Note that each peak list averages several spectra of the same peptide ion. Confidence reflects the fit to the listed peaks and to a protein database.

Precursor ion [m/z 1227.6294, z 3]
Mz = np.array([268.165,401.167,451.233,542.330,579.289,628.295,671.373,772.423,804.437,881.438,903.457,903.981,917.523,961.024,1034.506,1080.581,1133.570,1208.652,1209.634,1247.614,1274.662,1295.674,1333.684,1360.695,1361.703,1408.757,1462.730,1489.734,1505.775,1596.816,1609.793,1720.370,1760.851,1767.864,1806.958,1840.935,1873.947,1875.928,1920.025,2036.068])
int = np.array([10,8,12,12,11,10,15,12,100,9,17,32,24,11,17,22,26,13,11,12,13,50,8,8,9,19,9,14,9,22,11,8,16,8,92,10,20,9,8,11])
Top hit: IKNSVETMMVN[Deamidated]LEGVDIPLGMISQYLPKQFER (99%)
PTMs: deamidation on N11
Formula: C163H266N40O50S3
Calculated mass: 3679.8664 Da
Bond coverage: 19 of 31
Order not fixed by the main ion series: I1-K2, N3-V5, N11-L12, E13-D16, P18-L19, G20-M21, P27-K28, F30-R32
Ions assigned: 268.165 -> internal PLG, 401.167 -> internal EGVD, 451.233 -> y3, 542.330 -> b5, 579.289 -> y4, 671.373 -> b6, 772.423 -> b7, 804.437 -> y6, 881.438 -> b16²⁺, 903.457 -> b8, 903.981 -> y15²⁺, 917.523 -> y7, 1034.506 -> b9, 1080.581 -> y8, 1133.570 -> b10, 1208.652 -> y9, 1274.662 -> y22²⁺, 1295.674 -> y10, 1333.684 -> a12, 1361.703 -> b12, 1408.757 -> y11, 1505.775 -> y26²⁺, 1596.816 -> y13, 1720.370 -> y30²⁺, 1806.958 -> y15, 1840.935 -> p²⁺, 1920.025 -> y16

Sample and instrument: The material is from Escherichia coli. Fragmented using HCD.